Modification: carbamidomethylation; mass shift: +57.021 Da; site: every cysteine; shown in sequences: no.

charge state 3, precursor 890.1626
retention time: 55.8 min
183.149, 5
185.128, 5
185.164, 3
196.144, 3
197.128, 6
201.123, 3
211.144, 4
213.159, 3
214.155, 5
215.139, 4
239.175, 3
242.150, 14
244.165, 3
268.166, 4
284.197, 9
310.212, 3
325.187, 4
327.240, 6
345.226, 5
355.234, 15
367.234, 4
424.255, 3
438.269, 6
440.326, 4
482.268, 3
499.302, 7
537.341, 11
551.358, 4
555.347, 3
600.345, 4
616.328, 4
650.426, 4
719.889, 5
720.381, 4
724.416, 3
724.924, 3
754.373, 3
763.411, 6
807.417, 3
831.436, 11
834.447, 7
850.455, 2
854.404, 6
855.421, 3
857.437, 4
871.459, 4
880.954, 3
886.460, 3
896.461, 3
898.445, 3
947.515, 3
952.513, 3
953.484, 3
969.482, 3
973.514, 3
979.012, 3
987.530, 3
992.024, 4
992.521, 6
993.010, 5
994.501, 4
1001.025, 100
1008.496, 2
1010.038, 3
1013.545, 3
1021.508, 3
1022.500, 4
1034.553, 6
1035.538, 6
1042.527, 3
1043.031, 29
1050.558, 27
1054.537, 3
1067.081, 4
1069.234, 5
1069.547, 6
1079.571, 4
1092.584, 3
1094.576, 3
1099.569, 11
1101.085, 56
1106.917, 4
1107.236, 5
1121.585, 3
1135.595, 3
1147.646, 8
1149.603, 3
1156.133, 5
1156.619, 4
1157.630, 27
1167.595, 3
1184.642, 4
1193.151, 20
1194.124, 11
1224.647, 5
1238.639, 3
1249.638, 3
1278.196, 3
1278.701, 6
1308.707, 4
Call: IGIALTVPLENREDLSLAYTPGVAR
Assignment confidence: confident
Mods: none
Calculated mass: 2667.4596 Da
Precursor error: +2.4 ppm
Explained intensity: 58%
Bond coverage: 14 of 24
Protein match: Malate dehydrogenase (NAD-dependent malic enzyme, NAD-ME) (FRAAL5985, Q0RD63)
Position in protein: 40-64
Taxon: Frankia alni
Stretches of unproven order: G2-I3, P8-E10, N11-D14, S16-L17, P21-G22, V23-R25
Fragment annotation:
y3 +VAR 345.226
y5 +PG 499.302
y6 +T 600.345
y7 +Y 763.411
y8 +A 834.447
y10 +SL 1034.553
y11 +L 1147.646
y15^2 831.436
y18^2 +PLE 1001.025
y19^2 +V 1050.558
y20^2 +T 1101.085
y21^2 +L 1157.630
y22^2 +A 1193.151
y24^2 +GI 1278.196
b3 +IGI 284.197
b4 +A 355.234
y5-NH3 482.268
y18-H2O^2 992.024
y18-NH3^2 992.521
y22-NH3^2 1184.642
b6-H2O 551.358
b7-H2O 650.426
a4 327.240
internal PL-CO 183.149
internal IA 185.128
internal VP 197.128
internal TV 201.123
internal PL 211.144
internal LT 215.139
internal GIA 242.150
internal VPL 310.212
internal PGVA 325.187
y24^2 isotope 1278.701

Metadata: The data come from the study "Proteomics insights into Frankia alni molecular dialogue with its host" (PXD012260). Species of origin: Frankia alni ACN14a. The sample: strain: ACN14a. For digestion, trypsin was used. The mass spectrometer used for acquisition was Q Exactive.